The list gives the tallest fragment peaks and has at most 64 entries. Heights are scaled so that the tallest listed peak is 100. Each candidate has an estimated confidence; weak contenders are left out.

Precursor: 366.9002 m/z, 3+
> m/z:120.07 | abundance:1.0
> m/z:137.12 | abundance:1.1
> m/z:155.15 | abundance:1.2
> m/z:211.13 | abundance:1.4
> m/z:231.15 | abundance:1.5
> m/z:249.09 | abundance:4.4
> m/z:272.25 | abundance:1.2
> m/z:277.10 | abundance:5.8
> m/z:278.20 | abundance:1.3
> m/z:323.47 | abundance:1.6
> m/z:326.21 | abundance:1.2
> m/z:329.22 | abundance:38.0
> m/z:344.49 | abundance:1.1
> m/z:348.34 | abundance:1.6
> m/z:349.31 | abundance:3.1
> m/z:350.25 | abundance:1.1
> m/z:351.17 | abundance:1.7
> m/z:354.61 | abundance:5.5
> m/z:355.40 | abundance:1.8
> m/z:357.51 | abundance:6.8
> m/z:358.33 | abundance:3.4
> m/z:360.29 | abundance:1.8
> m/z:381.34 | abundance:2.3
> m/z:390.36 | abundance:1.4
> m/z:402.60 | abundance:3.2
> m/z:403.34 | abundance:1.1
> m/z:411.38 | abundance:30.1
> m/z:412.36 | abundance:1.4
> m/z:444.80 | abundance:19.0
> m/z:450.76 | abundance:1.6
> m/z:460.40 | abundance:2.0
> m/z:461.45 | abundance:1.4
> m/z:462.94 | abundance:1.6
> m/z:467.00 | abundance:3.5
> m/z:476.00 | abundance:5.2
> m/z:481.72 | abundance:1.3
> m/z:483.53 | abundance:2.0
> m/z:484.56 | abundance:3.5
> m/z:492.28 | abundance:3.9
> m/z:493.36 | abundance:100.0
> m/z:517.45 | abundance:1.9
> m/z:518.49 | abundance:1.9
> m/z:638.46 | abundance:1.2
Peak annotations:
  444.80 y8++
  493.36 y9++
  329.22 y9+++
  381.34 b4
  492.28 b5-NH3
Shortlist:
1) IPAVQEAVK(+8.01)K(+8.01) (prob. 99%)
Modified residues: a heavy SILAC label on K9 and a heavy SILAC label on K10
Formula: C37[13C]12H87N9[15N]4O14
Mass error: +0.8 ppm
Bonds covered: 3 of 9
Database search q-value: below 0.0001
Organism: Staphylococcus aureus
Observed mass: 1097.679 Da
Stretches of unproven order: A3-V4, Q5-K10

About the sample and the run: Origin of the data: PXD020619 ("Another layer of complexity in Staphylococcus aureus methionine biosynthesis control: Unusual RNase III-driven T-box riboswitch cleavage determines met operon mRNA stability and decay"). The sample under study is from Staphylococcus aureus subsp. aureus str. Newman. Protein digestion was performed with trypsin. Peptides were fragmented with CID. Low-resolution MS/MS; allow 0.5 m/z on fragment masses.